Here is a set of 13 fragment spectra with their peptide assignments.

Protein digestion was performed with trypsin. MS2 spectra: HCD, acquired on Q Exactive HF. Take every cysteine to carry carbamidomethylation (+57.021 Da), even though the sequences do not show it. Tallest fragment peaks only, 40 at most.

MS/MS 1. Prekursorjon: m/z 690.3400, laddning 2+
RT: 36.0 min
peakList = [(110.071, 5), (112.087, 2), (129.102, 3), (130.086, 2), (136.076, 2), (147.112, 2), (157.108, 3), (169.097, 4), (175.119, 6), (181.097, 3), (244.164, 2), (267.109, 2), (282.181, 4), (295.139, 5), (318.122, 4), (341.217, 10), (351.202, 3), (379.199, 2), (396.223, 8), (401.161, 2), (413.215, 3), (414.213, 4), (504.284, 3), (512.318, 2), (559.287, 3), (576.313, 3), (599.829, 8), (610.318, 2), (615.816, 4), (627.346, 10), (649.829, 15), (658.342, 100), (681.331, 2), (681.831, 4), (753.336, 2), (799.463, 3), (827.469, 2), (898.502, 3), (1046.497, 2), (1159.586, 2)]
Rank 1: RLIEDTVAM[+15.9949]CR - probable
Matched intensity: 59%
Peak assignments: y1 = 175.119 | y6 = 753.336 | b4 = 512.318 | b5 = 627.346 | b7 = 827.469 | b8 = 898.502 | y1-H2O = 157.108 | y2-NH3 = 318.122 | y9-CH4SO = 1046.497 | b5-NH3 = 610.318 | a7 = 799.463 | precursor-CH4SO++ = 658.342 | precursor-H2O++ = 681.331 | precursor-NH3++ = 681.831 | imm(R-NH3) = 112.087

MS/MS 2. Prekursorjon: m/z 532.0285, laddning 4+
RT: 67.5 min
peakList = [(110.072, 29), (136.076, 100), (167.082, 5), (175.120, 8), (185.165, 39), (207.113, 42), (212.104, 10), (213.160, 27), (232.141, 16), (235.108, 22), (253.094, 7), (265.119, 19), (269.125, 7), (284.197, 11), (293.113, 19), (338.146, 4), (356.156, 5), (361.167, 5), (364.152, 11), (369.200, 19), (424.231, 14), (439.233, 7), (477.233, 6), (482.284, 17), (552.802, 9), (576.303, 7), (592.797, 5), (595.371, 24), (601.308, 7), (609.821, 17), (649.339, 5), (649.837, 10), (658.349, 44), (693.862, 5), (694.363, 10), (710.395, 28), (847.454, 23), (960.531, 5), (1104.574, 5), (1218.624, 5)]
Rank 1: VLAYEYAPNGSLHDILHGR - confident
Matched intensity: 95%
Peak assignments: y1 = 175.120 | y2 = 232.141 | y3 = 369.200 | y4 = 482.284 | y5 = 595.371 | y6 = 710.395 | y7 = 847.454 | y7++ = 424.231 | y8 = 960.531 | y10++ = 552.802 | y11 = 1218.624 | y11++ = 609.821 | y12++ = 658.349 | y12+++ = 439.233 | y13++ = 693.862 | b2 = 213.160 | b3 = 284.197 | b5 = 576.303 | y11-NH3++ = 601.308 | y12-H2O++ = 649.339 | y12-NH3++ = 649.837 | a2 = 185.165 | internal AY-CO = 207.113 | internal PN = 212.104 | internal AY = 235.108 | internal HD = 253.094 | internal YE-CO = 265.119 | internal PNG = 269.125 | internal YE = 293.113 | internal PNGS = 356.156 | internal AYE = 364.152 | internal LAYE = 477.233 | imm(H) = 110.072 | imm(Y) = 136.076

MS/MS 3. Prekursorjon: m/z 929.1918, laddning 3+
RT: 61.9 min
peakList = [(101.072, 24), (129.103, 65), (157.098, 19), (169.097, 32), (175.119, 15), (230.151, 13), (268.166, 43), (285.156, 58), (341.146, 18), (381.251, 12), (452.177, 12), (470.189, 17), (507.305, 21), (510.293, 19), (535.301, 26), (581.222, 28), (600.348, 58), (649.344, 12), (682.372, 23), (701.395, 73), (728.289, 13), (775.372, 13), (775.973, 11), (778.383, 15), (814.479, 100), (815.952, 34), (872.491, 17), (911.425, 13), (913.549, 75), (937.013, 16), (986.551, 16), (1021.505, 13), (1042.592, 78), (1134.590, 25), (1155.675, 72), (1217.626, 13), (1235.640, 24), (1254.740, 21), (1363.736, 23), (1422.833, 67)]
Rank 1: GVQLHNEKDLTKPAVLEVITPTQVR - confident
Matched intensity: 91%
Peak assignments: y1 = 175.119 | y5 = 600.348 | y6 = 701.395 | y7 = 814.479 | y8 = 913.549 | y9 = 1042.592 | y10 = 1155.675 | y11 = 1254.740 | y13 = 1422.833 | y14++ = 775.973 | b2 = 157.098 | b3 = 285.156 | b5 = 535.301 | b6 = 649.344 | b7 = 778.383 | b9 = 1021.505 | b10 = 1134.590 | b11 = 1235.640 | b12 = 1363.736 | b12++ = 682.372 | b15++ = 815.952 | b16++ = 872.491 | b17++ = 937.013 | b18++ = 986.551 | b11-H2O = 1217.626 | a2 = 129.103 | a5 = 507.305 | internal PA = 169.097 | internal TK = 230.151 | internal PAV = 268.166 | internal PAVL = 381.251 | internal PAVLE = 510.293 | imm(Q) = 101.072

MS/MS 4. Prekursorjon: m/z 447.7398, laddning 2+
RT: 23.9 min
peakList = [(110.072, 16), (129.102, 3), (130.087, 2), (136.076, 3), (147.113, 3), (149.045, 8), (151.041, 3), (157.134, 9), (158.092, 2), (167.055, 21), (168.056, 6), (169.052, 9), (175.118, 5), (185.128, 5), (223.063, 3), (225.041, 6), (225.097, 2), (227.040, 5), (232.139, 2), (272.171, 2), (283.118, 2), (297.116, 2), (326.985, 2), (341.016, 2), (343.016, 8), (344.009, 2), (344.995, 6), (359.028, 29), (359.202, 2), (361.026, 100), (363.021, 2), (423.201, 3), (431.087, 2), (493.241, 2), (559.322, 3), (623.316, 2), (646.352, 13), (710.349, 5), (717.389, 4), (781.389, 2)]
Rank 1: LASSITM[+15.9949]R - probable
Matched intensity: 18%
Peak assignments: y1 = 175.118 | y3 = 423.201 | y5 = 623.316 | y6 = 710.349 | y7 = 781.389 | b2 = 185.128 | y1-NH3 = 158.092 | y3-CH4SO = 359.202 | y5-CH4SO = 559.322 | y6-CH4SO = 646.352 | y7-CH4SO = 717.389 | a2 = 157.134

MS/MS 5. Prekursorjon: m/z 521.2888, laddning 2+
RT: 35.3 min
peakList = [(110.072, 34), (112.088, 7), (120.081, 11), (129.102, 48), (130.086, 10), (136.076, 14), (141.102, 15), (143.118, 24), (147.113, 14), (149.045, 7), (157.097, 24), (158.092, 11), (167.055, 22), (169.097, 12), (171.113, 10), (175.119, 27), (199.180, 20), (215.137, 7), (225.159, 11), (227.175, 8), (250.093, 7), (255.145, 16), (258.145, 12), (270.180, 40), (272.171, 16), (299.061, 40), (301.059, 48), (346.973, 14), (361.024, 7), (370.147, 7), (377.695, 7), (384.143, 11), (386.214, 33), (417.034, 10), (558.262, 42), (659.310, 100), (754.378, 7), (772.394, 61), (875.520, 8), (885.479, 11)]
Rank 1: GVILTGDNPR - confident
Matched intensity: 58%
Peak assignments: y1 = 175.119 | y2 = 272.171 | y3 = 386.214 | y5 = 558.262 | y6 = 659.310 | y7 = 772.394 | y8 = 885.479 | b2 = 157.097 | b3 = 270.180 | y1-NH3 = 158.092 | y2-NH3 = 255.145 | y7-H2O = 754.378 | y7-H2O++ = 377.695 | a2 = 129.102 | internal IL-CO = 199.180 | internal LT = 215.137 | internal IL = 227.175 | imm(R-NH3) = 112.088

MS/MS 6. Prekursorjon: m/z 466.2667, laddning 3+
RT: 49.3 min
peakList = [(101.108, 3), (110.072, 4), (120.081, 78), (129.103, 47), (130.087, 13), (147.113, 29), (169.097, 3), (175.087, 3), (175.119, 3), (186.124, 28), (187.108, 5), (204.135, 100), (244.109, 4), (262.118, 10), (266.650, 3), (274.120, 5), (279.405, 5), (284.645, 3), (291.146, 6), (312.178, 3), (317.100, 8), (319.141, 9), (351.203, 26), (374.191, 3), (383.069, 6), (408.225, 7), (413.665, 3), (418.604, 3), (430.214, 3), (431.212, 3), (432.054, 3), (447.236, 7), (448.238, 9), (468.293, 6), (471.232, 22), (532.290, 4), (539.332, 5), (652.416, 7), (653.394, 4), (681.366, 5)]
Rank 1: RGEQPLLAPLM[+15.9949]R - probable
Matched intensity: 12%
Peak assignments: y1 = 175.119 | y4 = 532.290 | y4++ = 266.650 | b4 = 471.232 | b5++ = 284.645 | b6 = 681.366 | y4-CH4SO = 468.293 | y5-CH4SO = 539.332 | y6-CH4SO = 652.416

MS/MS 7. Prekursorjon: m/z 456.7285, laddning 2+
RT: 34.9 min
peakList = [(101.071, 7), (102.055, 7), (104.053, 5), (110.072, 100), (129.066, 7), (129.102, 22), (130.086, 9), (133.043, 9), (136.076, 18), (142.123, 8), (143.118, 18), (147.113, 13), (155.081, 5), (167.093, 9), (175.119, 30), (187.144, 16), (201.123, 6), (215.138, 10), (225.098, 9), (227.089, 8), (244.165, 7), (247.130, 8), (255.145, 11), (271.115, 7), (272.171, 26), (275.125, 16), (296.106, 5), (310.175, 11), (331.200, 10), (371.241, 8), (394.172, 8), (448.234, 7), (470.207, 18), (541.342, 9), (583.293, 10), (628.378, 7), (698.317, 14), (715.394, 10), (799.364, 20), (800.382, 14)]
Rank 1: LTDCIYK - confident
Matched intensity: 28%
Peak assignments: y1 = 147.113 | y2 = 310.175 | y4 = 583.293 | y5 = 698.317 | y6 = 799.364 | b2 = 215.138 | y1-H2O = 129.102 | y1-NH3 = 130.086 | a2 = 187.144 | imm(C(cam)) = 133.043 | imm(Y) = 136.076

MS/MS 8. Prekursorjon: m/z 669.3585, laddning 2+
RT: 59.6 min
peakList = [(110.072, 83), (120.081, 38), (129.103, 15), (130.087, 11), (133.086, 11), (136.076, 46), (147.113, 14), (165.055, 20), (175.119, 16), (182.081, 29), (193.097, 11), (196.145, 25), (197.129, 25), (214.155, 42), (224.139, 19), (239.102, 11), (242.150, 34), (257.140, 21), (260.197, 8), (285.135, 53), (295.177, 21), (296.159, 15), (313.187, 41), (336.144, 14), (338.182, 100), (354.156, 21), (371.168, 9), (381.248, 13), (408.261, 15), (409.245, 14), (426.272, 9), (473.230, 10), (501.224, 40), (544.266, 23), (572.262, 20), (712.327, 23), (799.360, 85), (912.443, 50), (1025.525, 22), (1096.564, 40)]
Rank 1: QLALISGTTDYR - confident
Matched intensity: 53%
Peak assignments: y1 = 175.119 | y2 = 338.182 | y6 = 712.327 | y7 = 799.360 | y8 = 912.443 | y9 = 1025.525 | y10 = 1096.564 | b2 = 242.150 | b3 = 313.187 | b4 = 426.272 | b2-H2O = 224.139 | b3-H2O = 295.177 | b3-NH3 = 296.159 | b4-H2O = 408.261 | b4-NH3 = 409.245 | a2 = 214.155 | imm(Y) = 136.076

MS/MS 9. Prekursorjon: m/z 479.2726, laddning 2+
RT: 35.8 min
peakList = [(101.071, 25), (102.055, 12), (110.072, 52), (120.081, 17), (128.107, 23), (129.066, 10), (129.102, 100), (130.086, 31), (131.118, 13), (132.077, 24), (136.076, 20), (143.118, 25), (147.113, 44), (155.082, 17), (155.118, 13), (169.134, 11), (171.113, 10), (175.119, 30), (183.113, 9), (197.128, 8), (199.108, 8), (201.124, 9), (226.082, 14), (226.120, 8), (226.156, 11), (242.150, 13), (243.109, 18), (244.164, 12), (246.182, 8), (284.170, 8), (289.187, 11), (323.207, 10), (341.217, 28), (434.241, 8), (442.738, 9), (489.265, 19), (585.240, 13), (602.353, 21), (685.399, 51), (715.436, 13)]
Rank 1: NQLLAEAAK - confident
Matched intensity: 40%
Peak assignments: y1 = 147.113 | y3 = 289.187 | y5 = 489.265 | y6 = 602.353 | y7 = 715.436 | b2 = 243.109 | y1-H2O = 129.102 | y1-NH3 = 130.086 | y2-NH3 = 201.124 | b2-NH3 = 226.082 | imm(Q) = 101.071 | imm(E) = 102.055

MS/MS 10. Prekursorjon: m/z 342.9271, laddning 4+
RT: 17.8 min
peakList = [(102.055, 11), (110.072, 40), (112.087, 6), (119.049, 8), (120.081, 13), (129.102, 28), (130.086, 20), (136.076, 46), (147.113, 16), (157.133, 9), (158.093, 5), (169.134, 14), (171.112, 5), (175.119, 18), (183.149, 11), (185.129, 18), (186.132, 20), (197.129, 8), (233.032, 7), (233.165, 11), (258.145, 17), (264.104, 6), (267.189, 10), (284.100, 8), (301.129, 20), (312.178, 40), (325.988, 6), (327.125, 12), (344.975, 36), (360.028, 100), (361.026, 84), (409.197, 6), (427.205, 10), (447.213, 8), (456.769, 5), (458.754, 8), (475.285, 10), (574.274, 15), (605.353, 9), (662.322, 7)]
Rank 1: YHHMRPASLEK - probable
Matched intensity: 29%
Peak assignments: y1 = 147.113 | b2 = 301.129 | b7++ = 447.213 | y1-H2O = 129.102 | y1-NH3 = 130.086 | y2-H2O = 258.145 | imm(E) = 102.055 | imm(H) = 110.072 | imm(R-NH3) = 112.087 | imm(Y) = 136.076

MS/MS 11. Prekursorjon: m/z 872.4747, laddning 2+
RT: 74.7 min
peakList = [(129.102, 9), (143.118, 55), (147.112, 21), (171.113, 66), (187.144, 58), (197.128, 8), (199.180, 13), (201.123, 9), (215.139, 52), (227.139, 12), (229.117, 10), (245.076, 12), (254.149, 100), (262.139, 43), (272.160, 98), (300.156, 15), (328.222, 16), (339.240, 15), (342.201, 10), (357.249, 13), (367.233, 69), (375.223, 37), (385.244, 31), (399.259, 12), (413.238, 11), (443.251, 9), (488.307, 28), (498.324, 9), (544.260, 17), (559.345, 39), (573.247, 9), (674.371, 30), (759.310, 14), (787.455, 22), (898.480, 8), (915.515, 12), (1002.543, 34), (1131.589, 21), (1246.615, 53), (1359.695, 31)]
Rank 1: AVTLLDESQLDALLDK - confident
Matched intensity: 92%
Peak assignments: y1 = 147.112 | y2 = 262.139 | y3 = 375.223 | y4 = 488.307 | y5 = 559.345 | y6 = 674.371 | y7 = 787.455 | y8 = 915.515 | y9 = 1002.543 | y10 = 1131.589 | y11 = 1246.615 | y12 = 1359.695 | b2 = 171.113 | b3 = 272.160 | b4 = 385.244 | b5 = 498.324 | y1-H2O = 129.102 | y8-NH3 = 898.480 | b3-H2O = 254.149 | b4-H2O = 367.233 | a2 = 143.118 | a4 = 357.249 | internal TL-CO = 187.144 | internal TL-H2O = 197.128 | internal VT = 201.123 | internal TL = 215.139 | internal LD = 229.117 | internal DE = 245.076 | internal LDA = 300.156 | internal TLL = 328.222 | internal LLD = 342.201 | internal LDAL = 413.238 | internal TLLD = 443.251

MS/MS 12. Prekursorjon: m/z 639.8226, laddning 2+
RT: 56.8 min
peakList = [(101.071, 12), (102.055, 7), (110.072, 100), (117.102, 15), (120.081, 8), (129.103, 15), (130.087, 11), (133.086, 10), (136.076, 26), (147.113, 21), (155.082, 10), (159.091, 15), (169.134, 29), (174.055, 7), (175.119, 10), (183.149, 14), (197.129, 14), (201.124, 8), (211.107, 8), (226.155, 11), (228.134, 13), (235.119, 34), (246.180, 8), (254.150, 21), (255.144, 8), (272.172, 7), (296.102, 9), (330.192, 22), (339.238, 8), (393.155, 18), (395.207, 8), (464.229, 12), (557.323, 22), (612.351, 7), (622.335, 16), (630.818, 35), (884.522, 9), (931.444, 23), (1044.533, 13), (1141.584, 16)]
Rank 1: HPLCVDVWPR - confident
Matched intensity: 47%
Peak assignments: y1 = 175.119 | y2 = 272.172 | y4 = 557.323 | y7 = 931.444 | y8 = 1044.533 | y9 = 1141.584 | b2 = 235.119 | y2-NH3 = 255.144 | b3-H2O = 330.192 | precursor-H2O++ = 630.818 | imm(H) = 110.072 | imm(W) = 159.091

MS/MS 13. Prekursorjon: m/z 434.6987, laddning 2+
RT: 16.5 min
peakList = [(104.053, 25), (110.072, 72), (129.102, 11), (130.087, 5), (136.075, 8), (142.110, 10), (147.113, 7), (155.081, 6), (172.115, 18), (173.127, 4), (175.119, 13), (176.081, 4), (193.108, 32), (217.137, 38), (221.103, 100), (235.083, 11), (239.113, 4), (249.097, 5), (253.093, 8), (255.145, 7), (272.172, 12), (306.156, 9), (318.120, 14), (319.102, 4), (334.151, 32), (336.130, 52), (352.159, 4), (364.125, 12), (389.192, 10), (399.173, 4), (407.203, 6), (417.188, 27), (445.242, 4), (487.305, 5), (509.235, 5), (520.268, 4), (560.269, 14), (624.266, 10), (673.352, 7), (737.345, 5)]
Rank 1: MLDTNM[+15.9949]K - confident
Matched intensity: 21%
Peak assignments: y1 = 147.113 | y4 = 509.235 | y5 = 624.266 | y6 = 737.345 | y1-H2O = 129.102 | y1-NH3 = 130.087 | y4-CH4SO = 445.242 | y5-CH4SO = 560.269 | y6-CH4SO = 673.352 | a2 = 217.137 | imm(M) = 104.053